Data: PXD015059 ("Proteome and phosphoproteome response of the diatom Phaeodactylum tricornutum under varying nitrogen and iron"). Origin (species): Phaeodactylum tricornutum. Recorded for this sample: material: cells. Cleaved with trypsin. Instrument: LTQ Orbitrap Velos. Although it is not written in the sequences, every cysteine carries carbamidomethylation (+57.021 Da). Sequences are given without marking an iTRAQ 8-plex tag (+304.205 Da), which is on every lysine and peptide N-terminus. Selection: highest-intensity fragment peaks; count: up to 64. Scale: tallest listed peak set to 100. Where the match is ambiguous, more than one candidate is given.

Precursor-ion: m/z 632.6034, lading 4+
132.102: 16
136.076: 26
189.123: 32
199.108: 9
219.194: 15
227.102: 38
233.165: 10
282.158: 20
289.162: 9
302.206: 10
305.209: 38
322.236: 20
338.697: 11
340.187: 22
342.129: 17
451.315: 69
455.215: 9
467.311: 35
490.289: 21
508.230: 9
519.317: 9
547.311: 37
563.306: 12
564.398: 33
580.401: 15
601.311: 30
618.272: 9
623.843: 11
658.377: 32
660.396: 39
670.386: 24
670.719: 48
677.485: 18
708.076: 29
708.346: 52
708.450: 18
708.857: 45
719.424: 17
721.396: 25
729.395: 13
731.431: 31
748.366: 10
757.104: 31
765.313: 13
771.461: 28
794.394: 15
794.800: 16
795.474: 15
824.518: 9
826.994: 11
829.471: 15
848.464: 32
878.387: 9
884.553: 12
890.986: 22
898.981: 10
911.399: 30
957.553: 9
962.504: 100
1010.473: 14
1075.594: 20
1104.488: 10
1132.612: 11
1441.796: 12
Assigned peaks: 451.32 is y1, 564.40 is y2, 677.49 is y3, 729.40 is y9(2+), 898.98 is y12(2+), 490.29 is b2, 547.31 is b3, 660.40 is b4, 731.43 is b5, 519.32 is a3, 340.19 is int PEI, 342.13 is int PED, 618.27 is int PEDLY, 136.08 is Imm-Y, 305.21 is cleaved tag
Possible identities:
- ANGLAPEIPEDLYM[+31.9898]LIK - 0.85
Modified residues: dioxidation on M14
Calculated mass: 2526.3865 Da
Mass error: -0.8 ppm
Share of listed intensity explained: 27%
Bonds covered: 8 of 16
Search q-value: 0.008
Order taken from the database: A1-N2, P6-I8, P9-M14